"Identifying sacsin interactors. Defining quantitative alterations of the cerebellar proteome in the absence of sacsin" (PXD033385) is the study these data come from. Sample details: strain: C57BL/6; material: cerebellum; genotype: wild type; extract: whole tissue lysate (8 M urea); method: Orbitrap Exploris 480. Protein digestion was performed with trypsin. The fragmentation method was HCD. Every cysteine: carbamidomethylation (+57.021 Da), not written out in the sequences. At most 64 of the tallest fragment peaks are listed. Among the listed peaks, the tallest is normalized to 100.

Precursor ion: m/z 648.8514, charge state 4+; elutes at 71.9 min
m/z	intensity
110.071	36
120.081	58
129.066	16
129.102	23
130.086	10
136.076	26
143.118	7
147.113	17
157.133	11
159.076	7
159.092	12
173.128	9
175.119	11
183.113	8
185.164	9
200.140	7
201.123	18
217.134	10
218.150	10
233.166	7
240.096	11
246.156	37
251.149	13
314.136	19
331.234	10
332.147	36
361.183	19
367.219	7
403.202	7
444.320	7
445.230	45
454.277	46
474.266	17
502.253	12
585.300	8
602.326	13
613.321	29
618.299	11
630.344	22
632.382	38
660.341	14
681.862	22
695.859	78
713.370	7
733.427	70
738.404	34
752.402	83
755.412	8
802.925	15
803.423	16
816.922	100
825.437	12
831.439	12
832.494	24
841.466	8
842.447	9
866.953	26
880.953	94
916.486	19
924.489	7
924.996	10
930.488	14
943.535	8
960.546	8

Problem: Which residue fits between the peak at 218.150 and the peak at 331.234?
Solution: Gap of 113.084 observed, consistent with residue mass 113.084 for leucine or isoleucine (L/I).

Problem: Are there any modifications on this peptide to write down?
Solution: No, none to report.

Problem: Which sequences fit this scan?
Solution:
1) VRYLEEERPFAIEQVTGMLLAK, probability 99%

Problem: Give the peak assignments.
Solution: 816.922 b13(2+), 880.953 b14(2+), 752.402 b12(2+), 695.859 b11(2+), 733.427 y7, 120.081 b2-NH3(2+), 632.382 y6, 136.076 imm(Y), 832.494 y8, 129.102 y1-H2O, 201.123 y2-NH3, 147.113 y1, 930.488 b15(2+), 660.341 b10(2+), 218.150 y2, 331.234 y3, 130.086 y1-NH3, 943.535 y9-NH3, 960.546 y9, 444.320 y4, 200.140 y2-H2O, 403.202 int. TGML, 367.219 y7(2+), 159.076 int. TG

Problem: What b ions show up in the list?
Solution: b10, b11, b12, b13, b14 and b15.

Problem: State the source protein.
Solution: Heat shock 70 kDa protein 4L (HSPA4L, O95757, Homo sapiens), residues 103 to 124; the same sequence is also encoded elsewhere (other genes: 1).

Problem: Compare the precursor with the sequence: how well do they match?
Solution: Referenced to the computed m/z of 648.8518, the error is -0.6 ppm.